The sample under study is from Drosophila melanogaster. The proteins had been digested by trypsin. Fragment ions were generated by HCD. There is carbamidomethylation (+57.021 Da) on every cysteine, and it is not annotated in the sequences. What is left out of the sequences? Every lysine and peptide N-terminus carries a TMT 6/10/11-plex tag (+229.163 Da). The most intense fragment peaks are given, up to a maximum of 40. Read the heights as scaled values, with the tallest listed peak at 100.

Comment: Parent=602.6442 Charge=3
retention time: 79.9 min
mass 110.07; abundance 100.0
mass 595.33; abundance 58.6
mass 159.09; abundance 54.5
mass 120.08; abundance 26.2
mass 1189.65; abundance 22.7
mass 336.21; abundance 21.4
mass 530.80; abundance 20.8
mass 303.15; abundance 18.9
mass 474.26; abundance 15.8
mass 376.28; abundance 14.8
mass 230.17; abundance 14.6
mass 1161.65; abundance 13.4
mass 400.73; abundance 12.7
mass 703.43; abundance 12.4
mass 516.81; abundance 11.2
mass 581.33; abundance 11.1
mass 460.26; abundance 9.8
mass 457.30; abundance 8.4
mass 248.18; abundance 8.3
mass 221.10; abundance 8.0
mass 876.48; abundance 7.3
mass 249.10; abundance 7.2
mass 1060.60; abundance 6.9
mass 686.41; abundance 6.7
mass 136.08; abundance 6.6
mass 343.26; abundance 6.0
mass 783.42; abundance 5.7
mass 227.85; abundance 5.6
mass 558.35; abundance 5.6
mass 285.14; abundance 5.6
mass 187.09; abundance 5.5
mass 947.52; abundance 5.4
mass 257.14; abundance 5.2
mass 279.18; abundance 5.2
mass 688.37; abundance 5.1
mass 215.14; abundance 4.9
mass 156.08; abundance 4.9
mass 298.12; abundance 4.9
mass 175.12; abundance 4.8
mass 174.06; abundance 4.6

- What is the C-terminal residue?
  It is phenylalanine (F).

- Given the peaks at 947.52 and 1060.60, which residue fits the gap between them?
  The observed gap, 113.08, agrees with the residue mass of leucine or isoleucine (L/I), 113.08.

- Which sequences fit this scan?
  {"ARVDEFLEWQHF": "99%"}

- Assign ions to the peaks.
  110.07 (imm. H), 595.33 (b8^2), 159.09 (imm. W), 120.08 (imm. F), 1189.65 (b8), 336.21 (b4^2), 530.80 (b7^2), 303.15 (y2), 474.26 (b6^2), 230.17 (whole tag), 1161.65 (a8), 400.73 (b5^2), 1060.60 (b7), 783.42 (b5-NH3), 285.14 (y2-H2O), 947.52 (b6), 688.37 (b9^2)

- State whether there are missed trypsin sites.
  1 in total, after R2.

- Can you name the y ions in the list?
  y2.

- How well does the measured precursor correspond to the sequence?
  Expected m/z 602.6439; deviation +0.4 ppm.